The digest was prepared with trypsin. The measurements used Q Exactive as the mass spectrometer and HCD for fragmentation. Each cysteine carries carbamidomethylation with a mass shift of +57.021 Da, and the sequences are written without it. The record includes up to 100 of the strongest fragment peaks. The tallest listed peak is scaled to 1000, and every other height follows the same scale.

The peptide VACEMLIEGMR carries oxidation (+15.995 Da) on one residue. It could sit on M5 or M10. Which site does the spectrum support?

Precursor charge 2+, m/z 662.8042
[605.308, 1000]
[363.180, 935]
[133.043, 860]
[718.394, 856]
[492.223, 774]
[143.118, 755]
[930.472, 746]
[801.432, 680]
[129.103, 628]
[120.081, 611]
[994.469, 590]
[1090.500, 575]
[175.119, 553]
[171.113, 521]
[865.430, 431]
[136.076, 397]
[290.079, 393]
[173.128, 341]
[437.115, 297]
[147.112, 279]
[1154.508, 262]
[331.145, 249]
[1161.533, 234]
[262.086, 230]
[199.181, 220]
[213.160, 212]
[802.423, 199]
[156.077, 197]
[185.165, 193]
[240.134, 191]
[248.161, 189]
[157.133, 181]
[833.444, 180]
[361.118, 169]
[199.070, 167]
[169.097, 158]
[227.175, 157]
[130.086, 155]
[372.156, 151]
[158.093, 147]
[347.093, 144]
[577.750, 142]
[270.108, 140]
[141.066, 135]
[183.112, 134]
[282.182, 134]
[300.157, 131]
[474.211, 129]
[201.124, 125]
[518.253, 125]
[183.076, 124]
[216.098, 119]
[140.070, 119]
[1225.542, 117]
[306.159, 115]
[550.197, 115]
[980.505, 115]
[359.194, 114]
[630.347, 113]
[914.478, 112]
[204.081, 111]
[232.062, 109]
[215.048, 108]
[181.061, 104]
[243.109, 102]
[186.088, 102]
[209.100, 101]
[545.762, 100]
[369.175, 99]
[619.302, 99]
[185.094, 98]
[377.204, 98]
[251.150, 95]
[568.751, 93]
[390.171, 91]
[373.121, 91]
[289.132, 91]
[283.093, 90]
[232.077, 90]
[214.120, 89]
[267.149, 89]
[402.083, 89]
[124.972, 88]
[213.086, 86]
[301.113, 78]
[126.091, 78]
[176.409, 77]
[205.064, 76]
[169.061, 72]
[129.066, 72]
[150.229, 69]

Modified at M5: VACEM(+15.99)LIEGMR. M5 fits y3 at 363.180, y5 at 605.308 and y6 at 718.394; the alternative, M10, fails to.

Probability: 99%
Peak assignments: immonium C(cam) at 133.043; a2 at 143.118; y1-NH3 at 158.093; b2 at 171.113; y1 at 175.119; y2-NH3 at 289.132; int. IEG at 300.157; y2 at 306.159; b3 at 331.145; int. ACE at 361.118; y3 at 363.180; int. EM(+15.99)L-H2O at 372.156; int. EM(+15.99)L at 390.171; int. CEM(+15.99) at 437.115; y4-H2O at 474.211; y4 at 492.223; int. CEM(+15.99)L at 550.197; y9-H2O++ at 568.751; y9++ at 577.750; y5 at 605.308; y6 at 718.394; y7-CH4SO at 801.432; y7 at 865.430; y8-CH4SO at 930.472; y8 at 994.469; y9-CH4SO at 1090.500; y9 at 1154.508; y10-CH4SO at 1161.533; y10 at 1225.542